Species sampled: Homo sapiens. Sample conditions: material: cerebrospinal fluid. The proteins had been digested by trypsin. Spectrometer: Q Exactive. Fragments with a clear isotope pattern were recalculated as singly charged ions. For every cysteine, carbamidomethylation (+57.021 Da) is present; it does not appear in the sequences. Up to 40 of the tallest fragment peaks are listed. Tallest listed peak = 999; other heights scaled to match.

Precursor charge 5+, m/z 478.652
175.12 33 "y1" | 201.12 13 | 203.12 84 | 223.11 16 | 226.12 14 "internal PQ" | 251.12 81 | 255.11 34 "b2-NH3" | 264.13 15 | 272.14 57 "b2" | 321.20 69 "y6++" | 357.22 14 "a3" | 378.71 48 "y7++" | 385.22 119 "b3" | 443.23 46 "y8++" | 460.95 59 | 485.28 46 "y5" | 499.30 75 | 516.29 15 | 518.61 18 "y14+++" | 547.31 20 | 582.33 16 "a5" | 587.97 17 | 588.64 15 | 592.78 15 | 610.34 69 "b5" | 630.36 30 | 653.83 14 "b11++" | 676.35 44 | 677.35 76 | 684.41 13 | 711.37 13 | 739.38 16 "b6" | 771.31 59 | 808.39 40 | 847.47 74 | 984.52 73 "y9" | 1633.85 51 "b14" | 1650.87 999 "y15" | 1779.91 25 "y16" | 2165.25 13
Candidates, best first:
* DRLPQEPGREQVVEDRPVGGR (confidence 99%)
PTMs: none | Elemental formula: C99H165N35O34 | Theoretical neutral mass: 2388.2258 Da | Matched intensity: 69% | Cleavages seen: 12 of 20 | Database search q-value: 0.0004 | Organism: Homo sapiens | Neutral mass: 2388.224 Da | Residues whose order the peaks leave open: D1-R2, P4-Q5, G8-Q11, P17-G20